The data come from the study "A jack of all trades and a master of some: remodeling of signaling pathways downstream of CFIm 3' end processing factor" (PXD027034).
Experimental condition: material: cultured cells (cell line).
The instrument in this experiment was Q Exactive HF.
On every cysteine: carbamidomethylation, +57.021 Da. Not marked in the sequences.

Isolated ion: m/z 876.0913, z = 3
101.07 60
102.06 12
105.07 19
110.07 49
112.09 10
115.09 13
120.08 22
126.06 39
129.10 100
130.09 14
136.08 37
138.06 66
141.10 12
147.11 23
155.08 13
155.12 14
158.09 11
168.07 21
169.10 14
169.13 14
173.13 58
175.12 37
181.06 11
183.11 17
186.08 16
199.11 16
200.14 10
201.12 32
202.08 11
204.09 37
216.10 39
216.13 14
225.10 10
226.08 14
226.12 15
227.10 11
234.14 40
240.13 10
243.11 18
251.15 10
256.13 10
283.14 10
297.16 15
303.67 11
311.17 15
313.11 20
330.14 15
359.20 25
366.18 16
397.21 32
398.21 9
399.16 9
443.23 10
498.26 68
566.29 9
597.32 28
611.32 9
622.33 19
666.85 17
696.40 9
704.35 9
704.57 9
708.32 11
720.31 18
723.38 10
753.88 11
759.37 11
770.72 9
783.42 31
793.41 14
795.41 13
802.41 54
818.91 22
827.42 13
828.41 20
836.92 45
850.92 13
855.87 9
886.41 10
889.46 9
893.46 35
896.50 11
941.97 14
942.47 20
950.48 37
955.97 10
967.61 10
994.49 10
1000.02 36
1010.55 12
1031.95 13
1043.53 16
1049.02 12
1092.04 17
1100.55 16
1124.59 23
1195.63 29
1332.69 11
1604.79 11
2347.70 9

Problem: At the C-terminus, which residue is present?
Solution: K, that is, lysine.

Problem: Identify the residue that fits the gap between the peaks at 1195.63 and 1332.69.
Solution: It works out to 137.06, which fits histidine (H) (residue mass 137.06).

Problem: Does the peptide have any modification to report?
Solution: Yes, phosphorylation on S9.

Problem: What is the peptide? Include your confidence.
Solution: LSQNSVNLS(ph)PSSHANNLSVVTYSK [0.98]

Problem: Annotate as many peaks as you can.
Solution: 129.10 is y1-18, 498.26 is y4, 101.07 is imm Q, 173.13 is a2, 802.41 is y15(2+), 110.07 is imm H, 836.92 is y16-98(2+), 234.14 is y2, 216.10 is internal-SQ, 136.08 is imm Y, 950.48 is y18-98(2+), 1000.02 is y19-98(2+), 893.46 is y17-98(2+), 201.12 is b2, 397.21 is y3, 783.42 is y7, 1195.63 is y11, 597.32 is y5, 1124.59 is y10, 147.11 is y1, 243.11 is internal-QN, 183.11 is b2-18, 666.85 is y12(2+), 199.11 is y3(2+), 1100.55 is y21-98(2+), 1043.53 is y20-98(2+), 330.14 is internal-SQN, 311.17 is b3-18, 793.41 is y15-18(2+), 216.13 is y2-18, 130.09 is y1-17, 1049.02 is y19(2+), 1010.55 is y9, 1332.69 is y12, 202.08 is internal-NS, 896.50 is y8, 753.88 is y14(2+), 225.10 is internal-SH, 443.23 is b4, 696.40 is y6, 398.21 is y3 13C, 611.32 is b6-18

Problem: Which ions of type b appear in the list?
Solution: b2 and b4.

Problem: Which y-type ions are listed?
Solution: y1, y2, y3, y4, y5, y6, y7, y8, y9, y10, y11, y12, y14, y15 and y19.

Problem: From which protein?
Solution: Protein ILRUN (ILRUN, Q9H6K1), residues 264 to 287.